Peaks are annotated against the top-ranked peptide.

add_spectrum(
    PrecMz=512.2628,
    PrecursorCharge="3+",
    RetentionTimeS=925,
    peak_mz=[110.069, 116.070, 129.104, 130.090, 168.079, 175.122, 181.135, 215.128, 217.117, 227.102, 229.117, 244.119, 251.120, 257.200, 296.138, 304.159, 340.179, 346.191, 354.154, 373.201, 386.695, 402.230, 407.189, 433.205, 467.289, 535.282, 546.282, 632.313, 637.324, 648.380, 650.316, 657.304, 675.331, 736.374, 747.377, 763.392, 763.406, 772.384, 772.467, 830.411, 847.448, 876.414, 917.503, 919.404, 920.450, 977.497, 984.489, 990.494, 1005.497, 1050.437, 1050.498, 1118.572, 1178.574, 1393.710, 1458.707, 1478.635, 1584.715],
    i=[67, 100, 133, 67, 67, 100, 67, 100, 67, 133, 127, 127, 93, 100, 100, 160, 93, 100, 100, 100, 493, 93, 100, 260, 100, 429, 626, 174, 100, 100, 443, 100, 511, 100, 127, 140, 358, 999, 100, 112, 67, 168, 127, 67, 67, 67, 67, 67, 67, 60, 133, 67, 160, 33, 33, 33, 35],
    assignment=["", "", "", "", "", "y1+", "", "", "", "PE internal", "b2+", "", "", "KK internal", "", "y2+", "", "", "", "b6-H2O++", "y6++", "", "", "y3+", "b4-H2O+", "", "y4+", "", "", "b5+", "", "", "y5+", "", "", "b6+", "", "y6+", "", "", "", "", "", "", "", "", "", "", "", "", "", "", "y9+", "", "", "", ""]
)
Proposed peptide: IDKKYDPELEER - secure, 99%
Calculated monoisotopic mass: 1533.7675 Da
Explained intensity: 47%
Source protein: Transgelin (LOC109055956, A0A9R1SSH3)
Location: 47-58
Order not shown by the fragments: I1-D2, K4-Y5

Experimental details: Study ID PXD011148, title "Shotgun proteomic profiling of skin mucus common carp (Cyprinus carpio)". The material is from Cyprinus carpio. The study examines how common carp skin mucus proteins change after exposure to the ciliate parasite Ichthyophthirius multifiliis. Fish were exposed by cohabitation with naturally infected gourami, and their skin mucus was sampled at 1 and 9 days post-exposure, alongside non-exposed controls (3 fish per group). Mucus solubilized in urea/thiourea/CHAPS lysis buffer, sonicated; 1D SDS-PAGE, silver staining, in-gel trypsin digestion; nano-LC on a 25 cm PepMap C18 column, TripleTOF 5600+ with IDA library runs and SWATH quantification. Recorded for this sample: material: skin mucus; treatment: Ichthyophthirius multifiliis exposure by cohabitation; time: 1 day post-exposure; group: exposed 1 day. Enzyme used for proteolysis: trypsin. Acquisition instrument: TripleTOF 5600.